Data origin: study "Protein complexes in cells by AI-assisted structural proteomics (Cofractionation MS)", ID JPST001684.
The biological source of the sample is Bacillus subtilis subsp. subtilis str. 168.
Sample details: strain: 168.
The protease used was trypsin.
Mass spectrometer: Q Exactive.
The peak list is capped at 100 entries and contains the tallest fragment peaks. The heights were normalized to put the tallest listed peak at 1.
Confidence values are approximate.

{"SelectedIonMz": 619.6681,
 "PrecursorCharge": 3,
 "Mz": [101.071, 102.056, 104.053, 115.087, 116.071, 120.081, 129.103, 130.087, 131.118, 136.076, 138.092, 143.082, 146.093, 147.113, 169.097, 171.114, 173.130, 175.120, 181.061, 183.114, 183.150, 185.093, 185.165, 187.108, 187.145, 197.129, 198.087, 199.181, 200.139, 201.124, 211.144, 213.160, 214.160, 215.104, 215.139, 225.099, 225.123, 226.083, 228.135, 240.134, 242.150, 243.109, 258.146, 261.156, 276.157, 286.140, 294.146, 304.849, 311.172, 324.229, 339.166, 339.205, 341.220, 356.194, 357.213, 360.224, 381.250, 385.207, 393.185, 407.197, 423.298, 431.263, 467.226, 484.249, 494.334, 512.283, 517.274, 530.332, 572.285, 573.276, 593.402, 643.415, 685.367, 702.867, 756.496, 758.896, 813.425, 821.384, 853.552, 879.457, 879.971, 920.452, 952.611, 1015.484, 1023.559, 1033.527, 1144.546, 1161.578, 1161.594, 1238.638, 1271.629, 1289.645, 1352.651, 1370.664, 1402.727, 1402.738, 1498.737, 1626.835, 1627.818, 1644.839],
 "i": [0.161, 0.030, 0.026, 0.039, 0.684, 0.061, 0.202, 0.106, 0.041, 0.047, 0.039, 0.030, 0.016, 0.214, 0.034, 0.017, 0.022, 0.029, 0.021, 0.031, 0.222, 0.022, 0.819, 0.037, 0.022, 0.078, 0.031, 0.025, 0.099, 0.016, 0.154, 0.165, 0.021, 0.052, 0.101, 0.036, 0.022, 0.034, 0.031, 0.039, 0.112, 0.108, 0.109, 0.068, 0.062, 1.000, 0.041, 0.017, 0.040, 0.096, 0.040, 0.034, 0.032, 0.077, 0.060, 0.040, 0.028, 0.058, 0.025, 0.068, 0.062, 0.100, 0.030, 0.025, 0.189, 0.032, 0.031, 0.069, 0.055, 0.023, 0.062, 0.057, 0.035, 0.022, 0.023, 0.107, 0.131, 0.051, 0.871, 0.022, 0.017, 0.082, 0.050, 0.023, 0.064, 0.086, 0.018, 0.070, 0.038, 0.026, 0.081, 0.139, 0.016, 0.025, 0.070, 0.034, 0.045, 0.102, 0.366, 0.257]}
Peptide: VIQNIQQIVREEMEK
Certainty: 0.99
Modifications: none
Elemental formula: C79H137N23O26S
Precursor error: -0.1 ppm
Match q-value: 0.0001
Protein: Proline--tRNA ligase (proS, O31755)
Residues: 49-63
Species: Bacillus subtilis
Neutral mass: 1855.982 Da
Order not shown by the fragments: R10-E12
Explained peaks: 101.071 is Imm-Q, 102.056 is Imm-E, 104.053 is Imm-M, 129.103 is y1-H2O+, 130.087 is y1-NH3+, 147.113 is y1+, 185.165 is a2+, 213.160 is b2+, 258.146 is y2-H2O+, 276.157 is y2+, 341.220 is b3+, 356.194 is int(IQN), 407.197 is y3+, 484.249 is int(QNIQ), 517.274 is y8++, 758.896 is y12++, 821.384 is y6+, 879.457 is y14++, 920.452 is y7+, 1033.527 is y8+, 1161.594 is y9+, 1289.645 is y10+, 1402.738 is y11+, 1626.835 is y13-H2O+, 1627.818 is y13-NH3+, 1644.839 is y13+